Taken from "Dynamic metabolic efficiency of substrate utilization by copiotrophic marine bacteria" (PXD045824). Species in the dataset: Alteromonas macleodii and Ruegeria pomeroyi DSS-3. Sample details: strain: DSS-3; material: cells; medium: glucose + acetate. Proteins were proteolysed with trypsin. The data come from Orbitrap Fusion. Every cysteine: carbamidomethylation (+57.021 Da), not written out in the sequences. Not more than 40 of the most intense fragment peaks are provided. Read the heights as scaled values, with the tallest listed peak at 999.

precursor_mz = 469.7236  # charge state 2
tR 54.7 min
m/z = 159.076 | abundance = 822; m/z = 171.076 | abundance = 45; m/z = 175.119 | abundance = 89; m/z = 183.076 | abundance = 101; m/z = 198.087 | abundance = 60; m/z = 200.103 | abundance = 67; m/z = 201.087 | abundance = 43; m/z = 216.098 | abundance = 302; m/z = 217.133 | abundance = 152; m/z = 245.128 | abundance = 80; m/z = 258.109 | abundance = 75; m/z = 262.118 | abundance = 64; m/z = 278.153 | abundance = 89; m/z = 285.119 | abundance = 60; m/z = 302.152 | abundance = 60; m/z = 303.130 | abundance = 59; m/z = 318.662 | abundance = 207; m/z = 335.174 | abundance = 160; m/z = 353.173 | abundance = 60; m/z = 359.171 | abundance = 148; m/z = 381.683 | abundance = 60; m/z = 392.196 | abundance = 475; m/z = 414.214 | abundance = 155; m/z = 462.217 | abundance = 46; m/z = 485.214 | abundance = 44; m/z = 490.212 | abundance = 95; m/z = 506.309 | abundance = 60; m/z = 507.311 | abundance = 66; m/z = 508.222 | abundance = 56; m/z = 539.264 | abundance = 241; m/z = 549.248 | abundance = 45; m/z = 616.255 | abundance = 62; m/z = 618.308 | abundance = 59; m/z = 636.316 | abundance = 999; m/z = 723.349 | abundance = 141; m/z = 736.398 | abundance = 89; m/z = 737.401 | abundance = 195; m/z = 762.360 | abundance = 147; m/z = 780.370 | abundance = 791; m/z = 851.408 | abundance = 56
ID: SAGSPFGGMK
Probability: 0.99
Close rivals: n/a
Chemical formula: C40H63N11O13S
Precursor mass error: -0.1 ppm
Share of listed intensity explained: 80%
Cleavages seen: 8 of 9
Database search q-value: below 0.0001
Protein match: Aldehyde dehydrogenase family protein (SPO3382, Q5LN30)
Taxon: Ruegeria pomeroyi
Neutral mass: 937.433 Da
Residues whose order the peaks leave open: M9-K10
Fragment matches: {"159.08": "b2", "198.09": "b3-H2O", "216.10": "b3", "217.13": "int. PF-CO", "245.13": "int. PF", "262.12": "int. FGG", "278.15": "y2", "285.12": "b4-H2O", "302.15": "int. PFG", "303.13": "b4", "318.66": "y6++", "335.17": "y3", "353.17": "y7-H2O++", "359.17": "int. PFGG", "381.68": "y8-H2O++", "392.20": "y4", "490.21": "int. PFGGM", "539.26": "y5", "636.32": "y6", "723.35": "y7", "762.36": "y8-H2O", "780.37": "y8", "851.41": "y9"}